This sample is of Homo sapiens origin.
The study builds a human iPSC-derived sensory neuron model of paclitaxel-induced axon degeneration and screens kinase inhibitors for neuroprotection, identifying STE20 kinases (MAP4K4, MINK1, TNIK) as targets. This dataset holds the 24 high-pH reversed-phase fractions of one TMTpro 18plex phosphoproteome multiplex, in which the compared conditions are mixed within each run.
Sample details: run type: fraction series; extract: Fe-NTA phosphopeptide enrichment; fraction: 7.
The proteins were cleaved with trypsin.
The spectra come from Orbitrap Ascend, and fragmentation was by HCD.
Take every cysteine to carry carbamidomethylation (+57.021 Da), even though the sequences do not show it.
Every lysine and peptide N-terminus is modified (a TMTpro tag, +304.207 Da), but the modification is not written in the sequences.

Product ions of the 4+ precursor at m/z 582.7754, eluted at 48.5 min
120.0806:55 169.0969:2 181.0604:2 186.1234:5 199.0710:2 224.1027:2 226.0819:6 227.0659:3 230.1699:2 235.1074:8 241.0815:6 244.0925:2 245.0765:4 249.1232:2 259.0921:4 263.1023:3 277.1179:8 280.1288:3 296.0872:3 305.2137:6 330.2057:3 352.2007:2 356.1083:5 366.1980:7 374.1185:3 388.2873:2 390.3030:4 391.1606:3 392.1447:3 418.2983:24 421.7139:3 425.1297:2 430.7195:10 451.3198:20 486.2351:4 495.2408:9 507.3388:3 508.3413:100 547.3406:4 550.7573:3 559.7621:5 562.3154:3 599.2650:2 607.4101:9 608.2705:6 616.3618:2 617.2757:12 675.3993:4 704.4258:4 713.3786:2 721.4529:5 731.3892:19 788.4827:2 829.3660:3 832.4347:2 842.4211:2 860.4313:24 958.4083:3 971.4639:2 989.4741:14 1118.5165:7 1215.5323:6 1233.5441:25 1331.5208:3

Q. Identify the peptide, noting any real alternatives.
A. IES[Phospho]DEEEDFENVGK
ID confidence: 0.99

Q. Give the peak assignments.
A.
y_2 508.3413
imm F 120.0806
b_8-H3PO4 1233.5441
b_1 418.2983
b_5-H3PO4 860.4313
y_1 451.3198
b_4-H3PO4 731.3892
b_6-H3PO4 989.4741
y_3 607.4101
DF-CO internal 235.1074
FE internal 277.1179
b_7-H3PO4 1118.5165
intact tag 305.2137
EN-H2O internal 226.0819
EE-H2O internal 241.0815
y_4 721.4529
DEE-H2O internal 356.1083
DE internal 245.0765
b_2 547.3406
EE internal 259.0921
y_4-NH3 704.4258
a_1 390.3030
EDF internal 392.1447
DE-H2O internal 227.0659
b_4 829.3660
b_5 958.4083
DF internal 263.1023
b_8 1331.5208
FEN internal 391.1606
DEE internal 374.1185
EN internal 244.0925
FE-CO internal 249.1232
b_3-H3PO4 616.3618

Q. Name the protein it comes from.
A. Remodeling and spacing factor 1 (RSF1, Q96T23), residues 1343 to 1356.

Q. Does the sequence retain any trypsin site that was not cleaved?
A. None present.